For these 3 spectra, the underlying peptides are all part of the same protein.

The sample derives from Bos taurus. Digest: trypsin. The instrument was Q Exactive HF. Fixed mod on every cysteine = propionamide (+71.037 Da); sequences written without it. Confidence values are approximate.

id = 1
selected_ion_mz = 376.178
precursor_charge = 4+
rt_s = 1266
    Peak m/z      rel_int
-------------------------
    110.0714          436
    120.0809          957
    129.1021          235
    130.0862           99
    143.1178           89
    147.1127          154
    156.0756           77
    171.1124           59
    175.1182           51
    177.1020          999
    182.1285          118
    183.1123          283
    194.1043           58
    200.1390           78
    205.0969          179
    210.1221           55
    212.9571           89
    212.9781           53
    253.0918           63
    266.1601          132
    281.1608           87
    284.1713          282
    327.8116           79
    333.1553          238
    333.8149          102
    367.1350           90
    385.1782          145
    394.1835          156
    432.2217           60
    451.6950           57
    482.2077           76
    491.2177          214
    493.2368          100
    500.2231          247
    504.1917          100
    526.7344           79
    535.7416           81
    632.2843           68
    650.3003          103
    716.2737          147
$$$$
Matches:
- GFQVAPDHHNDHK (confidence 0.99)
Annotated peaks:
110.0714: Imm-H
120.0809: Imm-F
129.1021: y1-18
130.0862: y1-17
143.1178: int. VA-28
147.1127: y1
171.1124: int. VA
177.1020: a2
205.0969: b2
253.0918: int. DH
266.1601: y2-18
284.1713: y2
333.1553: b3
333.8149: y8^3+
367.1350: int. HND
385.1782: y6-18^2+
394.1835: y6^2+
432.2217: b4
451.6950: y7^2+
491.2177: y8-18^2+
500.2231: y8^2+
504.1917: int. DHHN
526.7344: y9-18^2+
535.7416: y9^2+
632.2843: y5-18
650.3003: y5
716.2737: int. PDHHND

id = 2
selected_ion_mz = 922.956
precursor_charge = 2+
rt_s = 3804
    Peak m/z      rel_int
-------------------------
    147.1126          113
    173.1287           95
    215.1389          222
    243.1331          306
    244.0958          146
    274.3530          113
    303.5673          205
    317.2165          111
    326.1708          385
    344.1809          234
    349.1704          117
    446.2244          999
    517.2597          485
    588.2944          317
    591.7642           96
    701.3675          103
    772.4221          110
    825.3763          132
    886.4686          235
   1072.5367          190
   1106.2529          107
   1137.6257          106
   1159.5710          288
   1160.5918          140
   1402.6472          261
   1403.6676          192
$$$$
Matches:
- IETVNESWNALAAPSDK (confidence 0.99)
Annotated peaks:
147.1126: y1
215.1389: a2
243.1331: b2
326.1708: b3-18
344.1809: b3
349.1704: y3
446.2244: y4
517.2597: y5
588.2944: y6
772.4221: y8
886.4686: y9
1072.5367: y10
1159.5710: y11
1402.6472: y13

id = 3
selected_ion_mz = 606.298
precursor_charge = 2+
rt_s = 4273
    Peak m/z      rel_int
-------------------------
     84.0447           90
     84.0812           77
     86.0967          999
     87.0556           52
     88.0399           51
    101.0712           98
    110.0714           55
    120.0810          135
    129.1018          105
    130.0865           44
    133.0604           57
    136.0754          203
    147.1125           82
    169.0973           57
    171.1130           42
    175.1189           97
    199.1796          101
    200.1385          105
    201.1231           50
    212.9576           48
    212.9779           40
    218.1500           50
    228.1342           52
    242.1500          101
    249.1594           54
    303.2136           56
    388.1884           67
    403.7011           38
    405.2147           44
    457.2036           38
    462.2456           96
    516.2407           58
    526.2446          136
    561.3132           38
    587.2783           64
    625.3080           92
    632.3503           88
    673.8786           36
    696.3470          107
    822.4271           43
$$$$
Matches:
- (-17.03)-QYLQAVGM(+15.99)FR (confidence 0.99)
Annotated peaks:
84.0447: a1
86.0967: Imm-L/I
101.0712: Imm-Q
120.0810: Imm-F
136.0754: Imm-Y
171.1130: int. AV
175.1189: y1
228.1342: int. AVG
242.1500: int. LQ
388.1884: b3
405.2147: int. YLQ
462.2456: y4-64
516.2407: b4
526.2446: y4
561.3132: y5-64
587.2783: b5
625.3080: y5
632.3503: y6-64
696.3470: y6

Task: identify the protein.
Cytoplasmic aconitate hydratase (ACO1, Q0VCU1).

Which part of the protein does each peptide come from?
QYLQAVGMFR (335-344), GFQVAPDHHNDHK (401-413), IETVNESWNALAAPSDK (616-632).

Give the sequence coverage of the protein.
4% coverage, from 40 of 889 residues.